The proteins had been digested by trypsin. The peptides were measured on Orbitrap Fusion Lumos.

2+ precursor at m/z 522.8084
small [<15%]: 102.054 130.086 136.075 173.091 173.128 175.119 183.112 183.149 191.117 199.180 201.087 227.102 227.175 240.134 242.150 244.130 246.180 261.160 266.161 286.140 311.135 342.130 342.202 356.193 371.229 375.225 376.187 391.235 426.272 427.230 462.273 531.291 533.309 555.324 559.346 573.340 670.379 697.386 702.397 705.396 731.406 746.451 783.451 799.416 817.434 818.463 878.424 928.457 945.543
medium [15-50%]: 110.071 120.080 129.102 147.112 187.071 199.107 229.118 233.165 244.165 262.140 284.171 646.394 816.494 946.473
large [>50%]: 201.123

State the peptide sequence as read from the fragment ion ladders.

The precursor appears at m/z 522.8084 with charge 2+; its neutral mass is 1043.602 Da.

y-ion series, C-terminus onward, starting at 19.018 (water plus a proton):
y1 147.112: +128.094 = K
y2 244.165: +97.053 = P
y3 391.235: +147.070 = F
y4 462.273: +71.038 = A
y5 533.309: +71.036 = A
y6 646.394: +113.085 = L/I
y8 816.494: +170.100 = possibly A + V, or G + L/I (order not shown)
y9 945.543: +129.049 = E
Last y -> MH+ (whole peptide): 99.07 = V

b fragments, read from the N-terminus, starting with one proton (1.007):
b2 229.118: +228.111 = possibly D + L/I, or E + V, or M + P (order not shown)
b3 286.140: +57.022 = G

Between the cleavages of b 286.140 and y 646.394, by the precursor mass: 113.08 = L/I

The peptide VEGLLAAFPK is the match, with a theoretical mass of 1043.602 Da. Telling L from I takes more than these masses.

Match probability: 0.99
Peak labels:
147.112 → y1+
244.165 → y2+
391.235 → y3+
462.273 → y4+
533.309 → y5+
646.394 → y6+
816.494 → y8+
945.543 → y9+
229.118 → b2+
286.140 → b3+
129.102 → y1-H2O+
130.086 → y1-NH3+
201.123 → a2+
187.071 → internal EG
199.180 → internal LL-CO
227.175 → internal LL
102.054 → Imm-E
120.080 → Imm-F